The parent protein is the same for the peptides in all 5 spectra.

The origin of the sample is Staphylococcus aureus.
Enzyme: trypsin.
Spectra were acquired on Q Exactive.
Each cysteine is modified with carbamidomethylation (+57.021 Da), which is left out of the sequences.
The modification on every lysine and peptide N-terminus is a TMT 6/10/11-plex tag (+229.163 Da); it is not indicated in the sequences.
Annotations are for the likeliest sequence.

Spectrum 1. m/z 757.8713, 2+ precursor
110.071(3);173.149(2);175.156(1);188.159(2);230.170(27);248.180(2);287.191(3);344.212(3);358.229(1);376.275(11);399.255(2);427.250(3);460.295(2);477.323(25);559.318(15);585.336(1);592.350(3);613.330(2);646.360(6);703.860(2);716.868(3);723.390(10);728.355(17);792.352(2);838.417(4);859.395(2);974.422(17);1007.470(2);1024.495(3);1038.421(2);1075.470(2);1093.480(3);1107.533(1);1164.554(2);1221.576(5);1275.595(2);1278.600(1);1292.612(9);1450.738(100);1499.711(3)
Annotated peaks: 376.28 -> y1 +K, 477.32 -> y2 +T, 592.35 -> y3 +D, 723.39 -> y4 +M, 838.42 -> y5 +D, 1024.50 -> y6 +W, 287.19 -> b1 +G, 344.21 -> b2 +G, 792.35 -> b5 +M(+15.99)WD, 1038.42 -> b7 +MD, 460.30 -> y2-NH3, 1007.47 -> y6-NH3, 1107.53 -> y7-CH4SO, 1164.55 -> y8-CH4SO, 427.25 -> b3-CH4SO, 613.33 -> b4-CH4SO, 728.36 -> b5-CH4SO, 859.40 -> b6-CH4SO, 974.42 -> b7-CH4SO, 1075.47 -> b8-CH4SO, 230.17 -> tag ion
Putative peptide: GGM(+15.99)WDMDTK (99%)

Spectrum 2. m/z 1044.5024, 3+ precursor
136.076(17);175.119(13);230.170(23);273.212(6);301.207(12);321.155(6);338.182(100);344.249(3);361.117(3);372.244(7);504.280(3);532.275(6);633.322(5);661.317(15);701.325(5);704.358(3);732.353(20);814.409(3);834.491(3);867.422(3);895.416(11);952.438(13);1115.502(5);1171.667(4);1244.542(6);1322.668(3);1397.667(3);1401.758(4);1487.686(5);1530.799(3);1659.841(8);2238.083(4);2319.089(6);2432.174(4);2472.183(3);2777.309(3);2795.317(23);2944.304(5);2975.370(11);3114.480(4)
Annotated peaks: 175.12 -> y1 +R, 338.18 -> y2 +Y, 701.33 -> y5 +FTD, 814.41 -> y6 +I, 1171.67 -> y7 +K, 1401.76 -> y9 +TE, 1530.80 -> y10 +E, 1659.84 -> y11 +E, 301.21 -> b1 +A, 372.24 -> b2 +A, 532.28 -> b3 +C, 661.32 -> b4 +E, 732.35 -> b5 +A, 895.42 -> b6 +Y, 952.44 -> b7 +G, 1115.50 -> b8 +Y, 1244.54 -> b9 +E, 1397.67 -> b20++, 321.16 -> y2-NH3, 2777.31 -> b20-NH3, 273.21 -> a1, 344.25 -> a2, 504.28 -> a3, 633.32 -> a4, 704.36 -> a5, 867.42 -> a6, 361.12 -> internal-ACE, 136.08 -> imm. Y, 230.17 -> tag ion
Putative peptide: AACEAYGYELDEETEKIFTDYR (99%)

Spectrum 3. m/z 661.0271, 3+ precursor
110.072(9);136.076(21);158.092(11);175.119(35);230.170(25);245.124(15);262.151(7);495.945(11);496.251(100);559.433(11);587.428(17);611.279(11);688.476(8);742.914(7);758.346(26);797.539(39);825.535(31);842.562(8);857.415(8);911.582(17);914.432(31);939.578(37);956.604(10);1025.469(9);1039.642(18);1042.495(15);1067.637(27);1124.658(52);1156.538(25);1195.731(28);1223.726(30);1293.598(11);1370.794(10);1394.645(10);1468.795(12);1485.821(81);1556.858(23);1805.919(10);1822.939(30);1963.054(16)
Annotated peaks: 175.12 -> y1 +R, 262.15 -> y2 +S, 496.25 -> y4 +AY, 611.28 -> y5 +D, 758.35 -> y6 +F, 857.42 -> y7 +V, 914.43 -> y8 +G, 1042.50 -> y9 +Q, 1156.54 -> y10 +N, 1293.60 -> y11 +H, 1394.65 -> y12 +T, 587.43 -> b1 +K, 688.48 -> b2 +T, 825.54 -> b3 +H, 939.58 -> b4 +N, 1067.64 -> b5 +Q, 1124.66 -> b6 +G, 1223.73 -> b7 +V, 1370.79 -> b8 +F, 1485.82 -> b9 +D, 1556.86 -> b10 +A, 158.09 -> y1-NH3, 245.12 -> y2-NH3, 1025.47 -> y9-NH3, 1468.80 -> b9-NH3, 559.43 -> a1, 797.54 -> a3, 911.58 -> a4, 1039.64 -> a5, 1195.73 -> a7, 110.07 -> imm. H, 136.08 -> imm. Y, 230.17 -> tag ion
Putative peptide: KTHNQGVFDAYSR (99%)

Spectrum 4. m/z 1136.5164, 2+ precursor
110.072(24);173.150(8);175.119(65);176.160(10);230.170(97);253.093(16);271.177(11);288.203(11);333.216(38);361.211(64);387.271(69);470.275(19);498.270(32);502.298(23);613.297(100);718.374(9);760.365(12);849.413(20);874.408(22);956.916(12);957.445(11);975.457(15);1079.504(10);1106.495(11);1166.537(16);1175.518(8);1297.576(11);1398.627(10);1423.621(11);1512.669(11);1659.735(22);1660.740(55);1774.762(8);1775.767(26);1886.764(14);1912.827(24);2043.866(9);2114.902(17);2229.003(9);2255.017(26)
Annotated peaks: 175.12 -> y1 +R, 288.20 -> y2 +I, 387.27 -> y3 +V, 502.30 -> y4 +D, 718.37 -> y6 +SE, 849.41 -> y7 +M, 1079.50 -> y9 +TE, 1166.54 -> y10 +S, 1297.58 -> y11 +M, 1398.63 -> y12 +T, 1512.67 -> y13 +N, 1659.74 -> y14 +F, 1774.76 -> y15 +D, 361.21 -> b1 +M, 498.27 -> b2 +H, 613.30 -> b3 +D, 760.37 -> b4 +F, 874.41 -> b5 +N, 975.46 -> b6 +T, 1106.50 -> b7 +M, 1423.62 -> b10 +STE, 271.18 -> y2-NH3, 957.45 -> b6-H2O, 1175.52 -> b8-H2O, 333.22 -> a1, 470.28 -> a2, 253.09 -> internal-HD, 110.07 -> imm. H, 230.17 -> tag ion
Putative peptide: MHDFNTMSTEMSEDVIR (99%)

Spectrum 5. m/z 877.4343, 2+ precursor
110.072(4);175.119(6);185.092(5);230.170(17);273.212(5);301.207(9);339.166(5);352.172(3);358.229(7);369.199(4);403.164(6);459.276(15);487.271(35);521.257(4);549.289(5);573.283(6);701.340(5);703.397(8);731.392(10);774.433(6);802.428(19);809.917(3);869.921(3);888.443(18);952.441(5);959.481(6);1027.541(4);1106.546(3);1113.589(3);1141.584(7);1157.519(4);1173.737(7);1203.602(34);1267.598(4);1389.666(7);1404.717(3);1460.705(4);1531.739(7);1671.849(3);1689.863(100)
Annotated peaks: 175.12 -> y1 +R, 369.20 -> y3 +HG, 952.44 -> y9, 1267.60 -> y12 +PFA, 301.21 -> b1 +A, 358.23 -> b2 +G, 487.27 -> b3 +E, 731.39 -> b5 +PF, 802.43 -> b6 +A, 1027.54 -> b9 +PGA, 1141.58 -> b10 +N, 352.17 -> y3-NH3, 549.29 -> y5-CH4SO, 888.44 -> y9-CH4SO, 959.48 -> y10-CH4SO, 1106.55 -> y11-CH4SO, 1203.60 -> y12-CH4SO, 1389.67 -> y14-CH4SO, 273.21 -> a1, 459.28 -> a3, 703.40 -> a5, 774.43 -> a6, 1113.59 -> a10, 110.07 -> imm. H, 230.17 -> tag ion
Putative peptide: AGEPFAPGANPM(+15.99)HGR (99%)

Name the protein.
Formate acetyltransferase (pflB, Q99WZ7).

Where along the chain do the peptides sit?
GGMWDMDTK (69-77), AACEAYGYELDEETEKIFTDYR (121-142), KTHNQGVFDAYSR (143-155), MHDFNTMSTEMSEDVIR (198-214), AGEPFAPGANPMHGR (620-634).

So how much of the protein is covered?
10% (76 of 749 residues).